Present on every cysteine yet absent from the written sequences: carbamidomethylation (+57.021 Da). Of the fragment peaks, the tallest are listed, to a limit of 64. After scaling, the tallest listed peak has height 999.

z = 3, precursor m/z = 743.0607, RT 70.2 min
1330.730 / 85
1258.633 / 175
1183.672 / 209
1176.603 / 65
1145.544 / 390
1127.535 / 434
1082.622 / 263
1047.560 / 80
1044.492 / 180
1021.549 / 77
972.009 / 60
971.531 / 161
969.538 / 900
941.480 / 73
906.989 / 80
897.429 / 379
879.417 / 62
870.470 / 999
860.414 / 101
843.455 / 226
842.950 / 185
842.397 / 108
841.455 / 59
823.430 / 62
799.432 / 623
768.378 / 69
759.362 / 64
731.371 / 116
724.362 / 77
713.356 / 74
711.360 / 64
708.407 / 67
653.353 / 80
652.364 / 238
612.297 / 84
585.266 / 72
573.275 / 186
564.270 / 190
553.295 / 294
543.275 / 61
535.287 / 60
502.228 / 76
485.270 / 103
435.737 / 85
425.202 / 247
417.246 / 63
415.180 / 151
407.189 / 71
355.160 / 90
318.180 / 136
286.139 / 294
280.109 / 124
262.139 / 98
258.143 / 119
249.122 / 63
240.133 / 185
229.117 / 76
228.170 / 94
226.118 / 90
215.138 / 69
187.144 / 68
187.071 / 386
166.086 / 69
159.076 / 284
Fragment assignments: y_2 at 262.14, y_3 at 425.20, y_4 at 553.30, y_5 at 652.36, y_6 at 799.43, y_7 at 870.47, y_7^2 at 435.74, y_8 at 969.54, y_8^2 at 485.27, y_9 at 1082.62, y_10 at 1183.67, y_11 at 1330.73, y_14^2 at 842.95, y_15^2 at 906.99, b_2 at 187.07, b_3 at 286.14, b_4 at 415.18, b_5 at 543.28, b_7 at 768.38, b_8 at 897.43, b_9 at 1044.49, b_10 at 1145.54, b_10^2 at 573.28, b_11 at 1258.63, y_3-18 at 407.19, y_4-18 at 535.29, y_18-18^2 at 1047.56, b_8-18 at 879.42, b_10-18 at 1127.54, b_10-18^2 at 564.27, a_2 at 159.08, a_3 at 258.14, internal TI-28 at 187.14, internal TI at 215.14, internal PQ at 226.12, internal VK at 228.17, internal VE at 229.12, internal FT at 249.12, internal VAF at 318.18, internal PQE at 355.16, internal VAFV at 417.25, internal PQEF at 502.23, y_14^2 isotope at 843.46
Best match: DAVEKPQEFTIVAFVKYDK (confidence 99%)
Modifications: none
Matched intensity: 83%
Protein match: Apolipoprotein B-100 (APOB, P04114)
Species: Homo sapiens
Observed mass: 2226.160 Da
Stretches of unproven order: D1-A2, P6-Q7, D18-K19

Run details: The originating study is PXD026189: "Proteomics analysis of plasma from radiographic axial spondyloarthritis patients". The sample is from Homo sapiens. Sample conditions: material: depleted plasma; treatment: adalimumab; clinical group: axial spondyloarthritis, non-responder. Peptides were produced with trypsin as the protease. Data were collected on Q Exactive HF.